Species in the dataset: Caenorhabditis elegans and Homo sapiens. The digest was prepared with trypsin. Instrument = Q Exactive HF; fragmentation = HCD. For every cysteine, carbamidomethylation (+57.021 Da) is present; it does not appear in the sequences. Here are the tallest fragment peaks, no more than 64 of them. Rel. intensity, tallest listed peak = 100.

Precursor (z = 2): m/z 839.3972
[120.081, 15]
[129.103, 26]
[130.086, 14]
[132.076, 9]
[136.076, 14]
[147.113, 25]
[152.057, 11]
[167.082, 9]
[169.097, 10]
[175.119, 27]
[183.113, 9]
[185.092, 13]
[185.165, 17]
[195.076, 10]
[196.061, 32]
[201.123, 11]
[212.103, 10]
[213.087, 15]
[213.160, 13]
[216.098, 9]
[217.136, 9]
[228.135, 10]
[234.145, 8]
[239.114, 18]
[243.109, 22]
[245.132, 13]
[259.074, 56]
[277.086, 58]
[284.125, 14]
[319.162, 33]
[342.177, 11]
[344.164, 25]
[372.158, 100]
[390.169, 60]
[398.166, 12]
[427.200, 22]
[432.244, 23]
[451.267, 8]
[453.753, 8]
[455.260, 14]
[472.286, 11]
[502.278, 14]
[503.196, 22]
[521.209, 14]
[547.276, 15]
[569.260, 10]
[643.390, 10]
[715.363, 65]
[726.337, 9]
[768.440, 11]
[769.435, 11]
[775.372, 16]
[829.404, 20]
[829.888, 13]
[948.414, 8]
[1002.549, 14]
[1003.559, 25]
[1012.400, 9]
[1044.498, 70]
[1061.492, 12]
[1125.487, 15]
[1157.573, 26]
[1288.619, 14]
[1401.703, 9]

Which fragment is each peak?
- 147.113: y1 +K
- 319.162: y3 +GD
- 432.244: y4 +I
- 547.276: y5 +D
- 715.363: y7 +PA
- 829.404: y8 +N
- 1044.498: y10 +SQ
- 1157.573: y11 +I
- 1288.619: y12 +M
- 1401.703: y13 +L
- 277.086: b2 +EM[+15.9949]
- 390.169: b3 +L
- 521.209: b4 +M
- 129.103: y1-H2O
- 130.086: y1-NH3
- 213.087: b2-CH4SO
- 259.074: b2-H2O
- 372.158: b3-H2O
- 503.196: b4-H2O
- 169.097: internal PA
- 183.113: internal IS-H2O
- 201.123: internal IS
- 212.103: internal NP
- 216.098: internal SQ
- 217.136: internal LM-CO
- 243.109: internal QN
- 245.132: internal LM
- 284.125: internal PAD
- 398.166: internal NPAD
- 569.260: internal PADIGD

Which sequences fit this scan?
- EM[+15.9949]LMISQNPADIGDK | 0.99

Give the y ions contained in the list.
y1, y3, y4, y5, y7, y8, y10, y11, y12 and y13.

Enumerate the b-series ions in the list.
b2, b3 and b4.

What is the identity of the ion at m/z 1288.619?
Ion y12 is the peak at m/z 1288.619: the last 12 residues (MISQNPADIGDK), charge 1+.

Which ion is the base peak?
The identity of the m/z 372.158 peak is b3-H2O: the first 3 residues (EML), charge 1+ after loss of water.